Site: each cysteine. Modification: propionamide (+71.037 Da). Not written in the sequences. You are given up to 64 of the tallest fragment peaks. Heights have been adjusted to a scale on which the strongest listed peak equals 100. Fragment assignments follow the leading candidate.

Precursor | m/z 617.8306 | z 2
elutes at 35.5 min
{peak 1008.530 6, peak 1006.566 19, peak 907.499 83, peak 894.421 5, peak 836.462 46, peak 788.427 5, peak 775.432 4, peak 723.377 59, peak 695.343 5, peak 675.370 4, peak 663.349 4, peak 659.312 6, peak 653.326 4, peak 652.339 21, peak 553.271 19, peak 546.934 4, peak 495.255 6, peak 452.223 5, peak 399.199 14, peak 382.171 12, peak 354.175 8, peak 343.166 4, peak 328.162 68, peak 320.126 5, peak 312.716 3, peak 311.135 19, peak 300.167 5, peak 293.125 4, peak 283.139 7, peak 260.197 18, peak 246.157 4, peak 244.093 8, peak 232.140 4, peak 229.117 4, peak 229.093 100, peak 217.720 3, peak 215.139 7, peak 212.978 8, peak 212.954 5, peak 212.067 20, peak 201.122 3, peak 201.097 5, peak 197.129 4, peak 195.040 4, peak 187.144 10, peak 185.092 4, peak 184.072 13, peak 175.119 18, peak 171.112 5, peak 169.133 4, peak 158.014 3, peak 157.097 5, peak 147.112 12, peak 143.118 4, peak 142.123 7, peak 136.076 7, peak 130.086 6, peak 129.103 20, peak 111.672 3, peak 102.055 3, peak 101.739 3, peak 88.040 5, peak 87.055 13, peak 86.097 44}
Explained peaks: y1 +R at 175.119 | y3 +YN at 452.223 | y4 +T at 553.271 | y5 +V at 652.339 | y6 +A at 723.377 | y7 +I at 836.462 | y8 +A at 907.499 | y9 +V at 1006.566 | b2 +NN at 229.093 | b3 +V at 328.162 | b4 +A at 399.199 | b2-NH3 at 212.067 | b3-NH3 at 311.135 | b4-NH3 at 382.171 | b5-NH3 at 495.255 | a1 at 87.055 | a2 at 201.097 | a3 at 300.167 | int(VA-CO) at 143.118 | int(VA) at 171.112 | int(VT) at 201.122 | imm L/I at 86.097 | imm Y at 136.076
Candidate: NNVAIAVTYNR (very high, 99%)
PTMs: none
Formula: C53H87N17O17
Explained intensity: 71%
Bonds covered: 8 of 10
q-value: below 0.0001
Source protein: Methylcrotonoyl-CoA carboxylase subunit alpha, mitochondrial (MCCC1, E1BGC1)
Measured neutral mass: 1233.647 Da

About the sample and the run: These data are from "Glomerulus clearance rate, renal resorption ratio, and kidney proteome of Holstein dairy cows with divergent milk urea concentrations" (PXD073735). The sample comes from Bos taurus. Sample details: strain: German Holstein; material: kidney cortex and medulla; medium: total mixed ration, 15% crude protein. Enzymatic digestion was performed using trypsin. The instrument in this experiment was Q Exactive HF.